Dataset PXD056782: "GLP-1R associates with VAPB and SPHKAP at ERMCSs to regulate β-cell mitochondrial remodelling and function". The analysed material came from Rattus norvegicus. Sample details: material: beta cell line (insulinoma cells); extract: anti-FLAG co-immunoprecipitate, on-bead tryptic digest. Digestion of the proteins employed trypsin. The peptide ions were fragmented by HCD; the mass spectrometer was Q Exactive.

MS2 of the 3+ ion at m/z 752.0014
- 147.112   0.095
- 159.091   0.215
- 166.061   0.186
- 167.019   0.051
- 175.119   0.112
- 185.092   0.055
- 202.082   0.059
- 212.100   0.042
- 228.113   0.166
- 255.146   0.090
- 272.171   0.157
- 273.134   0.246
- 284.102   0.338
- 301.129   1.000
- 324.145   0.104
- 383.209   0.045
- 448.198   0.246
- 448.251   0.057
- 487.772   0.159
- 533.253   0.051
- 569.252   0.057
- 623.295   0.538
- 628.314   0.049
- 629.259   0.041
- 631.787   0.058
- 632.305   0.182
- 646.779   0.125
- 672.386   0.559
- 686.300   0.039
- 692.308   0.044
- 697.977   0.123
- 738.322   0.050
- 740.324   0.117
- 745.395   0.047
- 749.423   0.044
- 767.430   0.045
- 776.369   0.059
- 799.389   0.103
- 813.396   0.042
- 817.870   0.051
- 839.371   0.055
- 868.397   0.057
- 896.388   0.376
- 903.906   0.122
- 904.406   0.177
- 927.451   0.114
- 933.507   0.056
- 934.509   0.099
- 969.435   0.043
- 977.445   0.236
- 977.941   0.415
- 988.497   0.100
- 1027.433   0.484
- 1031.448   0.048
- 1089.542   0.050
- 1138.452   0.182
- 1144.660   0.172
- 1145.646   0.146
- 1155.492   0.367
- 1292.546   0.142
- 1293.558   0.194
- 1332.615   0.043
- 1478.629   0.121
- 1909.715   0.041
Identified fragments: 175.119 y1, 272.171 y2, 623.295 y5, 738.322 y6, 839.371 y7, 896.388 y8, 1027.433 y9, 1155.492 y10, 1292.546 y11, 646.779 y11(2+), 1478.629 y12, 817.870 y14(2+), 903.906 y16(2+), 977.445 y17(2+), 301.129 b2, 448.198 b3, 776.369 b7, 255.146 y2-NH3, 1031.448 b18-H2O(2+), 273.134 a2, 324.145 int WH, 159.091 imm. W, 904.406 y16(2+)+i, 977.941 y17(2+)+i, 1293.558 y11+i
Proposed peptide: YHFATGVWHQMGTDGYMPR, probability 99%
Modifications: none
Precursor error: -2.7 ppm
Matched intensity: 59%
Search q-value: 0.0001
Species: Rattus norvegicus